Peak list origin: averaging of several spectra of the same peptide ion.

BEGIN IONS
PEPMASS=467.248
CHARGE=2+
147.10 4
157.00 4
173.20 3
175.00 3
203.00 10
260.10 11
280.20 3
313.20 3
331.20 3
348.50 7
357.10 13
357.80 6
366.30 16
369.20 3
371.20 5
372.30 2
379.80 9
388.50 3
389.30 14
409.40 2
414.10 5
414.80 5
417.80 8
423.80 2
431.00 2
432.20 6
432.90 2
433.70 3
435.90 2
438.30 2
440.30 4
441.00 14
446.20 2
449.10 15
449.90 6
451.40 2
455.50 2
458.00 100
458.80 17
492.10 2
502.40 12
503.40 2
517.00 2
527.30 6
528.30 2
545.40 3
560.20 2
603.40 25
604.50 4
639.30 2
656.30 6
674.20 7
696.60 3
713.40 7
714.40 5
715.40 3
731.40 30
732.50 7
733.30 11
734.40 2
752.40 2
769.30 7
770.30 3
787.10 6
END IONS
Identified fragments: 147.10 is y1 +K, 260.10 is y2 +I, 389.30 is y3 +E, 502.40 is y4 +I, 603.40 is y5 +T, 731.40 is y6 +Q, 366.30 is y6++, 203.00 is b2 +SD, 331.20 is b3 +Q, 432.20 is b4 +T, 545.40 is b5 +I, 674.20 is b6 +E, 371.20 is y3-H2O, 713.40 is y6-H2O, 313.20 is b3-H2O, 414.10 is b4-H2O, 527.30 is b5-H2O, 656.30 is b6-H2O, 769.30 is b7-H2O, 175.00 is a2, 458.00 is prec-H2O++, 503.40 is y4 isotope, 604.50 is y5 isotope, 732.50 is y6 isotope
Candidate peptides: {"SDQTIEIK": 0.99}
Calculated mass: 932.4815 Da; Explained intensity: 62%; Backbone bonds with an ion: 6 of 7

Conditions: Biological source: Schizosaccharomyces pombe. The data were collected using CID fragmentation. Low-resolution MS/MS; allow 0.5 m/z on fragment masses.